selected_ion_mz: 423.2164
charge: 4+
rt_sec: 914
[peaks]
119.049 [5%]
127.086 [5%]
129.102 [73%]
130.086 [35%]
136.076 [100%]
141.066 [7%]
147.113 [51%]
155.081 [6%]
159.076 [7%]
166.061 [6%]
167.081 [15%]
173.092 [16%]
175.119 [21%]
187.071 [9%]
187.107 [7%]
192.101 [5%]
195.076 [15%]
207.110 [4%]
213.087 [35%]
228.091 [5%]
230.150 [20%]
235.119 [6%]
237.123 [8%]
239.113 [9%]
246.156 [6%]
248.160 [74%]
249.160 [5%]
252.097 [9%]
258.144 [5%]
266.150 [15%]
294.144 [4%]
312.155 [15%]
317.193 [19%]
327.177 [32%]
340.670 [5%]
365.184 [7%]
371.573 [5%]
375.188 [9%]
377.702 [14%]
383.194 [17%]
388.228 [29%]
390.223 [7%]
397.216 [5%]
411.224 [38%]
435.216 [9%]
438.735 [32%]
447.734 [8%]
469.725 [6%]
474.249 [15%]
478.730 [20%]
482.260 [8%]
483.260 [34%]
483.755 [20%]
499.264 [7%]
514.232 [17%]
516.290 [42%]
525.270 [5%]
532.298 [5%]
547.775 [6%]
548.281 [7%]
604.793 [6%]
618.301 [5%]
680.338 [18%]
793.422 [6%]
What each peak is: y1 +K = 147.113 | y2 +T = 248.160 | y3 +Y = 411.224 | y4 +A = 482.260 | y10+++ = 383.194 | b2 +AD = 187.071 | b6 = 680.338 | b6++ = 340.670 | b7 +L = 793.422 | b7++ = 397.216 | b8++ +T = 447.734 | b9++ +A = 483.260 | b10++ +E = 547.775 | b11++ +N = 604.793 | y1-H2O = 129.102 | y1-NH3 = 130.086 | y2-H2O = 230.150 | b5-H2O = 525.270 | b8-H2O++ = 438.735 | b9-H2O++ = 474.249 | a2 = 159.076 | a3 = 258.144 | TA-H2O internal = 155.081 | TA internal = 173.092 | immonium Y = 136.076 | b10++ iso1 = 548.281
Assignment: ADVKEHLTAENAYTK
Reliability: 99%
Close rivals: none found
Modified residues: none
Calculated monoisotopic mass: 1688.8370 Da
Precursor mass error: -0.3 ppm
From protein: Protease II PtrB (ptrB, A0A0H3C724)
Neutral mass: 1688.836 Da

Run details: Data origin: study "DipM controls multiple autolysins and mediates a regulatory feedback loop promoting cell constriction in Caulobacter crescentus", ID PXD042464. The sample material stems from Caulobacter vibrioides. Recorded for this sample: strain: NA1000 derivative; material: cells; extract: anti-FLAG co-immunoprecipitation after formaldehyde crosslinking. The protease here was trypsin. Which instrument and fragmentation? Q Exactive Plus and HCD.